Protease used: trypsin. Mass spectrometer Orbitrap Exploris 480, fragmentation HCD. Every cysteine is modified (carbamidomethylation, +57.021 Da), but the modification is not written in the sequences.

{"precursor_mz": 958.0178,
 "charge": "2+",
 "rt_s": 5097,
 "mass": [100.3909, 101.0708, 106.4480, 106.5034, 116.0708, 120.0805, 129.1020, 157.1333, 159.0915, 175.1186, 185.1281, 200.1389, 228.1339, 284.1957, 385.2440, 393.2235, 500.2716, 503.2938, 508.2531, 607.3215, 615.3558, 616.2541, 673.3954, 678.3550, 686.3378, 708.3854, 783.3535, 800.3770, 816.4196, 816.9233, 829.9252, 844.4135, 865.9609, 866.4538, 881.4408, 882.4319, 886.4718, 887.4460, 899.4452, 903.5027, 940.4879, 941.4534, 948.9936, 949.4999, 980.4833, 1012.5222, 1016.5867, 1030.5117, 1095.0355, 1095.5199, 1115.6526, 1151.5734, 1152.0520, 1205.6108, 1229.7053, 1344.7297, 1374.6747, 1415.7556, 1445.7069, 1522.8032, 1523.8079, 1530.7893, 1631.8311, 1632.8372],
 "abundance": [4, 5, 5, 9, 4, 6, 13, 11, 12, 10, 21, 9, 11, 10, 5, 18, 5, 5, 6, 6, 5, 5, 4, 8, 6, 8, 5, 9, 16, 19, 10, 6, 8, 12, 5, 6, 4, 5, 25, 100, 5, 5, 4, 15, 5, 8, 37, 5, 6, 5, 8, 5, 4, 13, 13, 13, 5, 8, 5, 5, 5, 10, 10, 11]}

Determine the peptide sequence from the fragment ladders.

Precursor record: m/z 958.0178 | charge 2+ | neutral mass 1914.021 Da.

The y ladder begins at 19.018 (water plus a proton) and is read from the C-terminus:
y1 175.1186: +156.1008 = R
y3 393.2235: +218.1049 = a gap that could be A + F
y4 508.2531: +115.0296 = D
y5 607.3215: +99.0684 = V
y6 678.3550: +71.0335 = A
y8 903.5027: +225.1477 = a gap that could be K + P
y9 1016.5867: +113.0840 = L/I
y10 1115.6526: +99.0659 = V
y11 1229.7053: +114.0527 = N
y12 1344.7297: +115.0244 = D
y13 1415.7556: +71.0259 = A
y14 1530.7893: +115.0337 = D
y15 1631.8311: +101.0418 = T
The whole peptide (MH+) lies 283.20 above the last y ion, matching a gap, not read here

Take a proton (1.007) as the start and read the b series from the N-terminus:
b2 185.1281: +184.1208 = a gap that could be A + L/I
b3 284.1957: +99.0676 = V
b4 385.2440: +101.0483 = T
b5 500.2716: +115.0276 = D
b? 686.3378: +186.0662 = a gap that could be W, or A + D, or E + G
b? 800.3770: +114.0392 = N
b? 899.4452: +99.0682 = V
b? 1012.5222: +113.0770 = L/I
b? 1522.8032: +510.2810 = a gap, not read here
Beyond the last b ion, up to the whole peptide (MH+, less water): 374.21 = a gap, not read here

From these steps alone: [gap 184.1208]VTDADNVL[gap 225.1477]AVD[gap 218.1049]R. L is written for L/I.

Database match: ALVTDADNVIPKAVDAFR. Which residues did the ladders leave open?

184.1208 = AL (calculated 184.121)
225.1477 = PK (calculated 225.148)
218.1049 = AF (calculated 218.106)
Total: 1914.021 Da calculated, 1914.021 Da from the precursor.

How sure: almost certain
Peak annotations:
120.0805  imm. F
157.1333  a2
175.1186  y1
185.1281  b2
200.1389  int. KA
284.1957  b3
385.2440  b4
393.2235  y3
500.2716  b5
508.2531  y4
607.3215  y5
615.3558  y11^2
678.3550  y6
686.3378  b7
708.3854  y13^2
783.3535  b8-NH3
800.3770  b8
816.4196  y15^2
816.9233  y15^2 M+1
865.9609  y16^2
881.4408  b9-H2O
886.4718  y8-NH3
899.4452  b9
903.5027  y8
949.4999  precursor-NH3^2
1012.5222  b10
1016.5867  y9
1115.6526  y10
1229.7053  y11
1344.7297  y12
1415.7556  y13
1522.8032  b15
1523.8079  b15 M+1
1530.7893  y14
1631.8311  y15
1632.8372  y15 M+1